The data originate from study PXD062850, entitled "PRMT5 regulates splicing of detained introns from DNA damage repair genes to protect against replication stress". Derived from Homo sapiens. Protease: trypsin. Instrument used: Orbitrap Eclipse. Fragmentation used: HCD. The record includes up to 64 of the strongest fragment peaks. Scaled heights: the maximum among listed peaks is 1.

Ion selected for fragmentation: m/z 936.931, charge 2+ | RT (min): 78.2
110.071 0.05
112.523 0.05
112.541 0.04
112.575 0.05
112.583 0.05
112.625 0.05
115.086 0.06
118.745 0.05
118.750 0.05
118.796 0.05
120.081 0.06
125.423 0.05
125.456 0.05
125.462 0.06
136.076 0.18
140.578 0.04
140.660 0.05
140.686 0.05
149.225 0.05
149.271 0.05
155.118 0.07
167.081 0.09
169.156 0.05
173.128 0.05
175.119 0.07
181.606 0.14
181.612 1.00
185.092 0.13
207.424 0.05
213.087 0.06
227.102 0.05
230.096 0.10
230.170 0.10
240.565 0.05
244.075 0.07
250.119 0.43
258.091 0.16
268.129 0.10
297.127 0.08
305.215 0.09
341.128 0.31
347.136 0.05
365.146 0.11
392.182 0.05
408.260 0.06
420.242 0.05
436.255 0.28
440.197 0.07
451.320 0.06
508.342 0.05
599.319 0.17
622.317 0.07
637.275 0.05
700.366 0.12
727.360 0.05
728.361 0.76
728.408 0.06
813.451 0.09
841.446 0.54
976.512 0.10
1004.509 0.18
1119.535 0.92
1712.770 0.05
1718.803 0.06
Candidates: {"(tmtpro)-MYELYDPC(cam)TVMF": 0.99}
Mods: a TMTpro tag on the N-terminus and carbamidomethylation on C8; Matched intensity: 44%; From protein: Thioredoxin-like protein 4A (TXNL4A, P83876); Protein's organism: Homo sapiens; Precursor neutral mass: 1871.847 Da; Order taken from the database: P7-V10, M11-F12
Matched peaks:
  120.081 Imm-F
  136.076 Imm-Y
  297.127 y(2)
  305.215 whole tag
  392.182 internal LYD
  408.260 a(1)
  436.255 b(1)
  599.319 b(2)
  700.366 a(3)
  728.361 b(3)
  813.451 a(4)
  841.446 b(4)
  976.512 a(5)
  1004.509 b(5)
  1119.535 b(6)